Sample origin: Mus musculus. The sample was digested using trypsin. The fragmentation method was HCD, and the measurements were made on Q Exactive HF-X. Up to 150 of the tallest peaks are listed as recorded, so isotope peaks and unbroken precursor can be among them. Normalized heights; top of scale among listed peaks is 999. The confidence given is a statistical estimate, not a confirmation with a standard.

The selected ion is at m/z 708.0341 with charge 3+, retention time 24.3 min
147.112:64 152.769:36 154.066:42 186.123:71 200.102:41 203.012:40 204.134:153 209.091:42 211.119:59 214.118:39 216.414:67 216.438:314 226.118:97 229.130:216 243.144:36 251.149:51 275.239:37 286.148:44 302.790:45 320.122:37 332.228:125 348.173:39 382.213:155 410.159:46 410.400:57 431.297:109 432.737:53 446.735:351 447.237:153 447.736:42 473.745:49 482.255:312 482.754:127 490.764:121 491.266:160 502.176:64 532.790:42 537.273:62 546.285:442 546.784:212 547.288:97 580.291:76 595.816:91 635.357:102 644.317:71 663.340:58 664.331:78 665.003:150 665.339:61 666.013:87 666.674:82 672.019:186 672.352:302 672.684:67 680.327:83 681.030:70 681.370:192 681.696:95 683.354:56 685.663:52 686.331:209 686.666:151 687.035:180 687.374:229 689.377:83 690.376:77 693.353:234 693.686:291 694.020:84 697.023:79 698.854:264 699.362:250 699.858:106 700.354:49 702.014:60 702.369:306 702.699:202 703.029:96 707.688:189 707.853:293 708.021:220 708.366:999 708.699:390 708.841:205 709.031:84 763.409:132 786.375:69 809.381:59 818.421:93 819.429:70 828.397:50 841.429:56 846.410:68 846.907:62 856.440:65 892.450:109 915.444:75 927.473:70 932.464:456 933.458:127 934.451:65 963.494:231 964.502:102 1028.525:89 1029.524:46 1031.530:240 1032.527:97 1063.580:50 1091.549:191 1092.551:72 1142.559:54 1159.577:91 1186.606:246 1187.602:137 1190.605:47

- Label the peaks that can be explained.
  147.112 → y1
186.123 → y2-H2O
200.102 → AQ internal
204.134 → y2
214.118 → VN internal
251.149 → b2
286.148 → RE internal
332.228 → y3
382.213 → b6++
431.297 → y4
446.735 → b7++
447.237 → b7++ M+1
447.736 → b7++ M+2
473.745 → b8-NH3++
482.255 → b8++
482.754 → b8++ M+1
502.176 → NEEE internal
537.273 → b9-H2O++
546.285 → b9++
546.784 → b9++ M+1
547.288 → b9++ M+2
580.291 → y10++
595.816 → b10++
635.357 → b5
644.317 → b11-NH3++
672.352 → y6-NH3
680.327 → y12++
689.377 → y6
702.014 → precursor-H2O+++
702.369 → precursor-NH3+++
702.699 → precursor-NH3+++ M+1
703.029 → precursor-NH3+++ M+2
763.409 → b6
818.421 → y7
819.429 → y7 M+1
846.410 → b14++
846.907 → b14++ M+1
892.450 → b7
915.444 → y8-NH3
927.473 → y16-H2O++
932.464 → y8
963.494 → b8
964.502 → b8 M+1
1031.530 → y9
1032.527 → y9 M+1
1091.549 → b9
1092.551 → b9 M+1
1142.559 → y10-NH3
1159.577 → y10
1190.605 → b10

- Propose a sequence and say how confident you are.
  LHREVQEAQVNEEEVKGK (99%)

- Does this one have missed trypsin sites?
  The number of missed sites is 2: after R3 and K16.

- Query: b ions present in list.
  b2, b5, b6, b7, b8, b9, b10 and b14.